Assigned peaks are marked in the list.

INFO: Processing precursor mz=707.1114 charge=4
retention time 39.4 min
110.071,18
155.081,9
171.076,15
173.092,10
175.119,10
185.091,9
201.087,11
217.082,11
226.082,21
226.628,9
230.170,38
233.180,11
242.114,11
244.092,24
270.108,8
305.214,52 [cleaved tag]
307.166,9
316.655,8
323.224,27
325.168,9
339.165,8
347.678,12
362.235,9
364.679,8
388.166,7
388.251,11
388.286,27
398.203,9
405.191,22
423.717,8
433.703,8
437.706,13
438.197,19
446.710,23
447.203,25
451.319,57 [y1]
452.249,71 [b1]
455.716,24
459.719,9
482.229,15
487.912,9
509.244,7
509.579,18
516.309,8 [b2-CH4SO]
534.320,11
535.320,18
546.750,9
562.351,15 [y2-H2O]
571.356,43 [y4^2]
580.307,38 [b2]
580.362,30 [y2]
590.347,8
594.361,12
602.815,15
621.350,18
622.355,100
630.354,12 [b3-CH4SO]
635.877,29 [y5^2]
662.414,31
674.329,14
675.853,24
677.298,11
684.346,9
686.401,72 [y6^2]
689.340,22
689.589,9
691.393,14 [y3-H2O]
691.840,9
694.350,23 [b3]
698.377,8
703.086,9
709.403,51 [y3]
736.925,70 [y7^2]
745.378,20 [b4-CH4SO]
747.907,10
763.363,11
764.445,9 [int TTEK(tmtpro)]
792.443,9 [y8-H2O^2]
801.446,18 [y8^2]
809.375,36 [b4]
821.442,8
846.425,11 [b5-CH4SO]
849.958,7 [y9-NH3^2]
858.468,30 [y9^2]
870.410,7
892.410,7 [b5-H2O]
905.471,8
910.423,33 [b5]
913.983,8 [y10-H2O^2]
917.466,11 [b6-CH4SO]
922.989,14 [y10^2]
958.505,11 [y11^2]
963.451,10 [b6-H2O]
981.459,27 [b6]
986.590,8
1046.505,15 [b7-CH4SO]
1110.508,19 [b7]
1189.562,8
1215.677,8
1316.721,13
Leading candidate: (tmtpro)-M(ox)QNDTAENETTEK(tmtpro)EEK(tmtpro), 0.99
Elemental formula: C98[13C]21H196N24[15N]6O45S | Calculated mass: 2824.4218 Da | Cleavages seen: 15 of 15 | Protein match: Caldesmon (CALD1, Q05682) | Protein positions: 137-152 | Taxon: Homo sapiens | Observed mass: 2824.416 Da | Order not shown by the fragments: none

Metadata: The sample is from Homo sapiens. Proteolysis: trypsin. Instrument used: Orbitrap Exploris 480. Fragmentation used: HCD.